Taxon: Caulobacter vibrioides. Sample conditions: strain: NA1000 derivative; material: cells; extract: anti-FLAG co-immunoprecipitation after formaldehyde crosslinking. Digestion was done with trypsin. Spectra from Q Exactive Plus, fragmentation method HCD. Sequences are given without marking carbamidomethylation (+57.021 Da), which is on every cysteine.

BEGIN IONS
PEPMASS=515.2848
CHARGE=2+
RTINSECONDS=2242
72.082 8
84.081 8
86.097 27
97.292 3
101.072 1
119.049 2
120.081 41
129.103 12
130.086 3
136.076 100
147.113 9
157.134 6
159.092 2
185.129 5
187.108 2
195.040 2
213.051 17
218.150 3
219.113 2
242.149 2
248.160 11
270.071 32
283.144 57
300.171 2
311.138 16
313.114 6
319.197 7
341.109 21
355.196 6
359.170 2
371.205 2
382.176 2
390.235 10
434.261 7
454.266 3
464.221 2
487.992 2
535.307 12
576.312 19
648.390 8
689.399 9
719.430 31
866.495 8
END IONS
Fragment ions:
- imm. V, 72.082
- imm. K-NH3, 84.081
- imm. L/I, 86.097
- imm. F, 120.081
- y1-H2O, 129.103
- y1-NH3, 130.086
- imm. Y, 136.076
- y1, 147.113
- int AL-CO, 157.134
- int AL, 185.129
- int SV, 187.108
- int FA, 219.113
- y2, 248.160
- a2, 283.144
- b2, 311.138
- b3, 382.176
- y4, 434.261
- y5, 535.307
- y6, 648.390
- y7, 719.430
- y8, 866.495
ID: YFALTSVTK
Estimated probability: 99%
PTMs: none | Calculated monoisotopic mass: 1028.5542 Da | Precursor mass error: +0.8 ppm | Share of listed intensity explained: 71% | Cleavages seen: 7 of 8 | Precursor neutral mass: 1028.555 Da | Residues whose order the peaks leave open: S6-V7